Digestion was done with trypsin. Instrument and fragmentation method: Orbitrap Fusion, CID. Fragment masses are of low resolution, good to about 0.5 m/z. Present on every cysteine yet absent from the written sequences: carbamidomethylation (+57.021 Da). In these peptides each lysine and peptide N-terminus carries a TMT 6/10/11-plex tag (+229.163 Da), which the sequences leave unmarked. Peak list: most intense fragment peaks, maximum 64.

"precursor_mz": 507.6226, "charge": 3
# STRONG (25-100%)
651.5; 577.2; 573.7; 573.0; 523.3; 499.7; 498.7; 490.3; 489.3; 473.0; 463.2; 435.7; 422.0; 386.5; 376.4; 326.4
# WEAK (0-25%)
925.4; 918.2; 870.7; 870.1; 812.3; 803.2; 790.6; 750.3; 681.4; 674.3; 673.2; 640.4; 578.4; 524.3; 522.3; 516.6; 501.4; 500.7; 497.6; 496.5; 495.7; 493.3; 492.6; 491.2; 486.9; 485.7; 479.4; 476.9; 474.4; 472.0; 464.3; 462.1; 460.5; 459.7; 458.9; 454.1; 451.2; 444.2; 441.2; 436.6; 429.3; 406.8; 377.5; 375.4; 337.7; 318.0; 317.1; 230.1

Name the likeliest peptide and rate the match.
#1 SEMPPVQFK 0.99

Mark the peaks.
b(1) = 317.1, y(3)++ = 326.4, b(4)++ = 337.7, y(1) = 376.4, y(1) 13C = 377.5, b(5)++ = 386.5, b(6)++ = 435.7, y(6)++ = 473.0, y(2) = 523.3, y(2) 13C = 524.3, b(8)++ = 573.7, b(3) = 577.2, b(3) 13C = 578.4, y(3) = 651.5, b(4) = 674.3, y(4) = 750.3

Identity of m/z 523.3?
Peak m/z 523.3 -> y(2): the last 2 residues (FK), charge 1+.